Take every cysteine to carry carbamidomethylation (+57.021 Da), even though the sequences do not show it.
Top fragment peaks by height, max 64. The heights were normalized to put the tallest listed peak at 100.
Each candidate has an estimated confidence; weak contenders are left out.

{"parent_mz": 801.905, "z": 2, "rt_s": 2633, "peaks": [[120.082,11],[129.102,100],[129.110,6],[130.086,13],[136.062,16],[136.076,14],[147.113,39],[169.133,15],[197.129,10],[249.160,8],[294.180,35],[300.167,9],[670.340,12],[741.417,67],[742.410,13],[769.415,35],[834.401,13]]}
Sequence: WRNVNVPGEQEFK [0.90]
Mods: none; Elemental formula: C72H107N21O21; Theoretical neutral mass: 1601.7950 Da; Bond coverage: 4 of 12; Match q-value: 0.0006; Order not shown by the fragments: W1-N5, P7-E11
Labelled peaks: 129.102 y1-H2O, 741.417 a6, 147.113 y1, 769.415 b6, 294.180 y2, 834.401 y7, 130.086 y1-NH3, 670.340 b5, 120.082 imm(F)

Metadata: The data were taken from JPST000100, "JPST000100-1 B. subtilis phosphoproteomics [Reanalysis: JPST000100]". The biological material was derived from Bacillus subtilis. Sample conditions: extract: phosphopeptide enrichment. For digestion, trypsin was used. MS used: TripleTOF 5600.